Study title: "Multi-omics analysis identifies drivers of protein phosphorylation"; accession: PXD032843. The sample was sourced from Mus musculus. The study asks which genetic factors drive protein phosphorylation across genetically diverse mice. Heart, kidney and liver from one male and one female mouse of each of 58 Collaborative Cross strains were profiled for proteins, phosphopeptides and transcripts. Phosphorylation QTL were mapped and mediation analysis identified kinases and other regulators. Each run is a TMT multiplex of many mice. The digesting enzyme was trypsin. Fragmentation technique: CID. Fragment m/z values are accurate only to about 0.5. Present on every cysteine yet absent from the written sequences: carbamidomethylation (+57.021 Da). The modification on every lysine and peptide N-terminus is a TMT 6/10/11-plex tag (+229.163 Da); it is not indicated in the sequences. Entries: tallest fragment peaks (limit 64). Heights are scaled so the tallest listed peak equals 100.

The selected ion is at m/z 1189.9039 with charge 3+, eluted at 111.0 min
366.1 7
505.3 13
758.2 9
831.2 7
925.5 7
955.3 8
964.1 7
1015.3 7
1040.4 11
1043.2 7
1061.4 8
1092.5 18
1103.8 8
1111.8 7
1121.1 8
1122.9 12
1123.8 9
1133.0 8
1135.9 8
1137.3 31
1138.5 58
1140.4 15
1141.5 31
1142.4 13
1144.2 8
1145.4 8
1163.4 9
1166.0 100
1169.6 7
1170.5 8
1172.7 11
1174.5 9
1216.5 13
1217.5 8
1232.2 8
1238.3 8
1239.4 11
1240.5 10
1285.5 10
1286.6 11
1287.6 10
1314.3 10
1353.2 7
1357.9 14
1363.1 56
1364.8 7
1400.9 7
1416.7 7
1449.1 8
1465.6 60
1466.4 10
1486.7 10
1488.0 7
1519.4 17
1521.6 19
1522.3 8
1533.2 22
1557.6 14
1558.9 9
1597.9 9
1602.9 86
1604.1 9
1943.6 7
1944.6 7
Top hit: VLSSTINNQVAEADEAAEEETPDS(ph)PGVEK (0.90)
PTMs: phosphorylation on S24; Formula: C141[13C]8H242N35[15N]2O61P; Monoisotopic mass: 3566.6919 Da; Precursor mass error: -0.6 ppm; Explained intensity: 27%; Bonds covered: 7 of 28; Source protein: Rho GTPase-activating protein 12 (Arhgap12, Q8C0D4); Protein positions: 561-589; Observed mass: 3566.690 Da; Residues whose order the peaks leave open: V1-V10, A11-E20, P25-V27, E28-K29
Labelled peaks: 505.3 y2 | 758.2 y5 | 925.5 y6 | 1040.4 y7 | 1133.0 y19-H2O 2+ | 1137.3 y8 | 1140.4 y9-H3PO4 | 1141.5 y19 2+ | 1166.0 b20 2+ | 1169.6 b9-NH3 | 1216.5 b21 2+ | 1238.3 y9 | 1285.5 b10